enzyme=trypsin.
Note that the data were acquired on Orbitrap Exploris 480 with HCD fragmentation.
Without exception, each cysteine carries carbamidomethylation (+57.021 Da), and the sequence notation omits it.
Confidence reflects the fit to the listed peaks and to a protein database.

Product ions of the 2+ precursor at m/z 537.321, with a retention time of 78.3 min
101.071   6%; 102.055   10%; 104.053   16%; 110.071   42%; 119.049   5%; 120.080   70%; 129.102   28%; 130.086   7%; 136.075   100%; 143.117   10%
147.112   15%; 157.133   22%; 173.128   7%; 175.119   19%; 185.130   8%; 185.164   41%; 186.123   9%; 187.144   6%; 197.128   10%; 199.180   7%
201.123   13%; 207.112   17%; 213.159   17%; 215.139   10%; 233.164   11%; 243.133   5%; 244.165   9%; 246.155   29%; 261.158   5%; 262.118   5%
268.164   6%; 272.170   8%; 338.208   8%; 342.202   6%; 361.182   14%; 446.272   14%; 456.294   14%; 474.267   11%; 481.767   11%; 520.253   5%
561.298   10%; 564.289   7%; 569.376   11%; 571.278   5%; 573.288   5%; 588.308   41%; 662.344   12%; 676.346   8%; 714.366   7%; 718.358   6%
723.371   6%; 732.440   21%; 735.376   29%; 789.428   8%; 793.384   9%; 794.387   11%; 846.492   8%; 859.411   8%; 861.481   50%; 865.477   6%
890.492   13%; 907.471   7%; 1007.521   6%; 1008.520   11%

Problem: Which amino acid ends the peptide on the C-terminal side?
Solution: Residue: arginine (R).

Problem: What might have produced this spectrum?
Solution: VIEYLAIPR [secure]

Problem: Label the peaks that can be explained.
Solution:
mz,ion
136.075,Y immonium
861.481,y(7)
185.164,a(2)
732.440,y(6)
175.119,y(1)
213.159,b(2)
456.294,y(4)
569.376,y(5)
102.055,E immonium
272.170,y(2)
342.202,b(3)
Likely co-fragmented peptide: YADLHTIMTDAISR/3 at m/z 536.27, with y(4) 446.272, y(5) 561.298, y(6) 662.344, y(7) 793.384, y(9) 1007.521